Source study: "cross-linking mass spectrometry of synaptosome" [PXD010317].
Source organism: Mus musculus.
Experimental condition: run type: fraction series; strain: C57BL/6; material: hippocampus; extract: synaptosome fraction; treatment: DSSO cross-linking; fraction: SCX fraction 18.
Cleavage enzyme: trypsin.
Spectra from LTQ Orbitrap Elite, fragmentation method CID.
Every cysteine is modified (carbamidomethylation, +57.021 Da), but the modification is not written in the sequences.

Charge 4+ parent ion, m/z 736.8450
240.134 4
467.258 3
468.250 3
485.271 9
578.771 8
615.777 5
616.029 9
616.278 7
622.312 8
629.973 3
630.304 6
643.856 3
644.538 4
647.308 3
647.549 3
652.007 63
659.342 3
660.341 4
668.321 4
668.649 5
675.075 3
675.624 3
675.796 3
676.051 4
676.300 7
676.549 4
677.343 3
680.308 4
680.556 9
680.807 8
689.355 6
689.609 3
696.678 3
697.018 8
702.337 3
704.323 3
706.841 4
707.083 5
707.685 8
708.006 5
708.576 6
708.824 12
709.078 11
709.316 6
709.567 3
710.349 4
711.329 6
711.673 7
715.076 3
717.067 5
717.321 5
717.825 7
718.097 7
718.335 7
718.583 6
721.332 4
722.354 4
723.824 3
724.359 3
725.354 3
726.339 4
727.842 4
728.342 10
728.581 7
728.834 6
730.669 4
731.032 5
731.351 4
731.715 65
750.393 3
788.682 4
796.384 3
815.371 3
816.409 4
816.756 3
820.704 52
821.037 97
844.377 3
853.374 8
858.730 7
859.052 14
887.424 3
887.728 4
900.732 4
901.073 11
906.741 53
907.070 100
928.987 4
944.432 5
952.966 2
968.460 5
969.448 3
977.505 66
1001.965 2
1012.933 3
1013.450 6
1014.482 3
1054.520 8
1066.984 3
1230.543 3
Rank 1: IIGSNPCAEDNGGCSHLCLYRPQGLR (probable, 90%)
Mods: only the fixed ones
Formula: C121H194N40O40S3
Monoisotopic mass: 2943.3538 Da
Precursor mass error: -1.0 ppm
Bond coverage: 10 of 25
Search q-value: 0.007
Protein's organism: Mus musculus
Neutral mass: 2943.351 Da
Order not fixed by the main ion series: P6-A8, G12-C14, S15-R26
Peaks accounted for: 467.258 = b5-H2O, 468.250 = b5-NH3, 485.271 = b5, 629.973 = y16^3+, 630.304 = y16^3+ M+1, 668.321 = y17^3+, 680.308 = y24^4+, 680.556 = y24^4+ M+1, 680.807 = y24^4+ M+2, 708.576 = y25^4+, 708.824 = y25^4+ M+1, 709.078 = y25^4+ M+2, 711.329 = y18^3+, 724.359 = b7-H2O, 750.393 = y12^2+, 820.704 = y21^3+, 821.037 = y21^3+ M+1, 858.730 = y22^3+, 887.424 = y15^2+, 887.728 = y23^3+, 906.741 = y24^3+, 907.070 = y24^3+ M+1, 944.432 = y25^3+, 1001.965 = y17^2+, 1230.543 = y21^2+